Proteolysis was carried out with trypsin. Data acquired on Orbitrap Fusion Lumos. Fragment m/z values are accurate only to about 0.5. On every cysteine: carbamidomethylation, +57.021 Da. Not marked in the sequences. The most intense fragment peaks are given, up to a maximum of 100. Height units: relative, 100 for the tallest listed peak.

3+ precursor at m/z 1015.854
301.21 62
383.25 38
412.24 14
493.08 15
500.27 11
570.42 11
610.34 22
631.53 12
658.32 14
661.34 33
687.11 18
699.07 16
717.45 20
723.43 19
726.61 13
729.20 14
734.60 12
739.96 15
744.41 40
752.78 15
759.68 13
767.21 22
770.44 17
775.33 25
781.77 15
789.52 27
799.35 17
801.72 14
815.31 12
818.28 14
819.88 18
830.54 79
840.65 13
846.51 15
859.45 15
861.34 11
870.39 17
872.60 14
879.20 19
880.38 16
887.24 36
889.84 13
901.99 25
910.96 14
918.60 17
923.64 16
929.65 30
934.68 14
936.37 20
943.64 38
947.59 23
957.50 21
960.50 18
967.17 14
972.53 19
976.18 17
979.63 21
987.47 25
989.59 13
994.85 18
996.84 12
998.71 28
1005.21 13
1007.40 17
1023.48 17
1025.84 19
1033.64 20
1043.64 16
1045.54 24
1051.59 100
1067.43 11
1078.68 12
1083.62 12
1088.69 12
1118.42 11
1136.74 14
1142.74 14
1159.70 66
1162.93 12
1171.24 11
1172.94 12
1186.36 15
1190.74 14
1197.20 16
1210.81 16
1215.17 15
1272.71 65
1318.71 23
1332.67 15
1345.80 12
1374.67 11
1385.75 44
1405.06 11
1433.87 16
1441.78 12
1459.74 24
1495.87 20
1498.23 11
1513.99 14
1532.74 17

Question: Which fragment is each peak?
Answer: 301.21 y3, 658.32 y6, 830.54 y8, 943.64 y9, 1159.70 y11, 1272.71 y12, 1385.75 y13, 744.41 b8, 1051.59 b11, 1318.71 b14, 1433.87 b15, 717.45 b15 2+, 767.21 b16 2+, 887.24 b18 2+, 1495.87 y14-H2O

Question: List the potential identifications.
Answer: DM(ox)KPGAAGPPLPGLDVQILDTLGDEVEPGK - 98%

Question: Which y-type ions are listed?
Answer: y3, y6, y8, y9, y11, y12 and y13.